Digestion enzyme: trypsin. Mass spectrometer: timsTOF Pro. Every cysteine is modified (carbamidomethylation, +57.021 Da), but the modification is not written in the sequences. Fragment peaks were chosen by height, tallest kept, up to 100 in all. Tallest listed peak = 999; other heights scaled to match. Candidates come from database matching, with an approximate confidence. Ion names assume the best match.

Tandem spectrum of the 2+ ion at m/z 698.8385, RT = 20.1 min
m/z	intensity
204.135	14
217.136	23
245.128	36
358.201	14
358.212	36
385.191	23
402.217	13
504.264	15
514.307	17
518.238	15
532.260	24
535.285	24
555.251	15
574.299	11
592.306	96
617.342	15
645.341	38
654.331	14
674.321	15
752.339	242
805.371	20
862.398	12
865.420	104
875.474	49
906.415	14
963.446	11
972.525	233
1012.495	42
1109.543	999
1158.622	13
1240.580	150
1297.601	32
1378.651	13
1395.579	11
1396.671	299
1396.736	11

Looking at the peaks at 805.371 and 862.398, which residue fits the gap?
The residue matching the gap of 57.027 is glycine (G), residue mass 57.021.

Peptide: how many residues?
13 amino acid residues.

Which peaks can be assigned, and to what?
204.14 = y2+; 535.29 = y5+; 592.31 = y6+; 752.34 = y7+; 865.42 = y8+; 1012.50 = y9+; 1109.54 = y10+; 1240.58 = y11+; 1297.60 = y12+; 385.19 = b4+; 532.26 = b5+; 645.34 = b6+; 805.37 = b7+; 862.40 = b8+; 504.26 = a5+; 1396.67 = prec+; 245.13 = int(PF); 358.21 = int(PFI); 518.24 = int(PFIC)

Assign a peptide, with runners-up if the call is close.
VGMPFICGPYAGK
P(correct): 99%

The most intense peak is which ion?
That's y10+ at m/z 1109.543, in other words the last 10 residues (PFICGPYAGK), charge 1+.

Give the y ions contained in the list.
y2, y5, y6, y7, y8, y9, y10, y11 and y12.

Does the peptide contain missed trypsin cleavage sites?
None.